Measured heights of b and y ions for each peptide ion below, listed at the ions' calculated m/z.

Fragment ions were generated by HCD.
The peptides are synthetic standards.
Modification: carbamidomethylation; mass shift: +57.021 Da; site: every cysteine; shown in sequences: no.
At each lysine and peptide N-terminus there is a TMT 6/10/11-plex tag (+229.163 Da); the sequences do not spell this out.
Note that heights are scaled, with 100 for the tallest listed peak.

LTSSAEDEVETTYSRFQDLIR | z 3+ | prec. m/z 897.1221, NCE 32
- 175.119: 65 "y1"
- 288.203: 6 "y2"
- 343.254: 46 "b1"
- 401.287: 86 "y3"
- 444.302: 10 "b2"
- 516.314: 9 "y4"
- 531.334: 12 "b3"
- 618.366: 13 "b4"
- 644.373: 6 "y5"
- 649.846: 3 "y10++"
- 689.403: 27 "b5"
- 700.370: 27 "y11++"
- 791.441: 16 "y6"
- 814.426: 25 "y13++"
- 818.446: 26 "b6"
- 878.947: 39 "y14++"
- 933.473: 47 "b7"
- 936.460: 14 "y15++"
- 949.963: 6 "b15++"
- 1062.515: 42 "b8"
- 1080.016: 7 "y18++"
- 1123.532: 18 "y19++"
- 1145.040: 100 "b18++"
- 1161.584: 16 "b9"
- 1174.056: 33 "y20++"
- 1201.582: 20 "b19++"
- 1258.124: 25 "b20++"
- 1290.626: 13 "b10"

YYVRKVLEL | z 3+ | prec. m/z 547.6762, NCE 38
- 132.102: 34 "y1"
- 261.145: 20 "y2"
- 393.234: 57 "b1"
- 406.237: 29 "b4++"
- 493.832: 6 "y6++"
- 556.297: 100 "b2"
- 584.866: 6 "b5++"
- 624.898: 43 "y8++"
- 634.400: 9 "b6++"
- 655.365: 37 "b3"
- 690.942: 9 "b7++"
- 755.463: 6 "b8++"
- 811.466: 9 "b4"
- 830.555: 20 "y5"

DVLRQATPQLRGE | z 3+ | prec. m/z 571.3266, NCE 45
- 148.060: 8 "y1"
- 205.082: 17 "y2"
- 345.197: 67 "b1"
- 350.193: 10 "y6++"
- 357.229: 31 "b4++"
- 361.183: 10 "y3"
- 421.258: 15 "b5++"
- 444.266: 100 "b2"
- 456.777: 21 "b6++"
- 474.267: 15 "y4"
- 507.301: 58 "b7++"
- 555.827: 4 "b8++"
- 557.350: 52 "b3"
- 602.326: 17 "y5"
- 619.856: 50 "b9++"
- 676.398: 10 "b10++"
- 684.391: 33 "y12++"
- 699.378: 85 "y6"
- 800.426: 17 "y7"
- 871.463: 27 "y8"
- 999.522: 17 "y9"

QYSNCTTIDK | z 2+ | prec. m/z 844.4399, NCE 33
- 358.229: 55 "b1"
- 376.276: 100 "y1"
- 491.303: 24 "y2"
- 521.292: 20 "b2"
- 604.387: 9 "y3"
- 608.324: 10 "b3"
- 705.434: 11 "y4"
- 722.367: 9 "b4"
- 806.482: 10 "y5"
- 882.398: 7 "b5"
- 966.513: 6 "y6"
- 983.445: 5 "b6"
- 1080.556: 6 "y7"
- 1084.493: 7 "b7"
- 1167.588: 8 "y8"
- 1197.577: 6 "b8"
- 1312.604: 16 "b9"
- 1330.651: 11 "y9"

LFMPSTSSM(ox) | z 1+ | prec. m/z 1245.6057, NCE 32
- 166.053: 1 "y1"
- 253.085: 2 "y2"
- 340.117: 1 "y3"
- 343.254: 33 "b1"
- 441.165: 2 "y4"
- 490.323: 91 "b2"
- 621.363: 100 "b3"
- 625.250: 16 "y6"
- 718.416: 3 "b4"
- 756.290: 2 "y7"
- 805.448: 12 "b5"
- 906.496: 11 "b6"
- 993.528: 10 "b7"

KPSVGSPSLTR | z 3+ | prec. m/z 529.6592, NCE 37
- 175.119: 51 "y1"
- 287.171: 4 "y5++"
- 294.218: 71 "b1++"
- 386.260: 17 "b3++"
- 389.251: 2 "y3"
- 435.794: 14 "b4++"
- 464.305: 14 "b5++"
- 500.775: 5 "y10++"
- 507.821: 35 "b6++"
- 573.336: 17 "y5"
- 587.428: 19 "b1"
- 599.863: 57 "b8++"
- 656.405: 23 "b9++"
- 660.367: 9 "y6"
- 706.929: 22 "b10++"
- 816.457: 12 "y8"
- 903.489: 13 "y9"
- 1000.542: 100 "y10"
- 1014.635: 5 "b6"
- 1198.720: 2 "b8"

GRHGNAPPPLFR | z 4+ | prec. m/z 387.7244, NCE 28
- 175.119: 3 "y1"
- 274.823: 3 "b6+++"
- 307.173: 1 "b7+++"
- 322.187: 4 "y2"
- 376.212: 9 "b5++"
- 411.730: 100 "b6++"
- 435.271: 6 "y3"
- 460.257: 4 "b7++"
- 532.324: 24 "y4"
- 629.377: 4 "y5"

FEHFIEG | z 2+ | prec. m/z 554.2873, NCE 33
- 205.082: 3 "y2"
- 318.166: 5 "y3"
- 377.239: 1 "b1"
- 395.708: 100 "b4++"
- 452.250: 23 "b5++"
- 506.281: 8 "b2"
- 516.771: 24 "b6++"
- 643.340: 42 "b3"
- 790.409: 13 "b4"
- 903.493: 2 "b5"